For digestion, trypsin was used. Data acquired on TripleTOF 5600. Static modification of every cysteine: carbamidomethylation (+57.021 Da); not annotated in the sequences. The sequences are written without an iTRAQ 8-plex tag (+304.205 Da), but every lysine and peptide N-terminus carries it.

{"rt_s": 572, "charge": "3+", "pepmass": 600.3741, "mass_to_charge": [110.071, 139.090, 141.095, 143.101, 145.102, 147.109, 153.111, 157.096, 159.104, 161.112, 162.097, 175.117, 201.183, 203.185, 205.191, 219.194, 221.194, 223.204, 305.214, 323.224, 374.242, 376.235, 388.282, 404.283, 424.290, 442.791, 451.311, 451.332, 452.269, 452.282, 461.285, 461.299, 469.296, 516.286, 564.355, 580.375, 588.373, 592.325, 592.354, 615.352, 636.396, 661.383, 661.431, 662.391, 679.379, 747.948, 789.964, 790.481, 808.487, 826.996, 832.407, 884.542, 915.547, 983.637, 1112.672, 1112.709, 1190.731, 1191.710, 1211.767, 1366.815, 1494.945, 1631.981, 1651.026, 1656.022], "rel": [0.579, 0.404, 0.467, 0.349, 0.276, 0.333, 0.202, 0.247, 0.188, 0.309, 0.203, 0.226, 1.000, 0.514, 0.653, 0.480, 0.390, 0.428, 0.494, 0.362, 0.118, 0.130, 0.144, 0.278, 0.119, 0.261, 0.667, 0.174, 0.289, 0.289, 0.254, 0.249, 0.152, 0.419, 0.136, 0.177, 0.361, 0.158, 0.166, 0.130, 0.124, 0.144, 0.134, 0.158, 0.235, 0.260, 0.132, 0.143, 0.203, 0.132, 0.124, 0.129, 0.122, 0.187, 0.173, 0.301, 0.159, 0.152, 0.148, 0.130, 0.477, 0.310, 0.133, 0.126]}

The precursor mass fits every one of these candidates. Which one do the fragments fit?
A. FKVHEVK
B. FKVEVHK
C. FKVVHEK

The peptide is FKVEVHK (B).

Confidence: almost certain, 98%
Annotated peaks: 451.31 y(1), 588.37 y(2), 915.55 y(5), 452.28 b(1), 442.79 b(2)²⁺, 983.64 b(3), 1112.71 b(4), 1211.77 b(5), 424.29 a(1), 110.07 imm H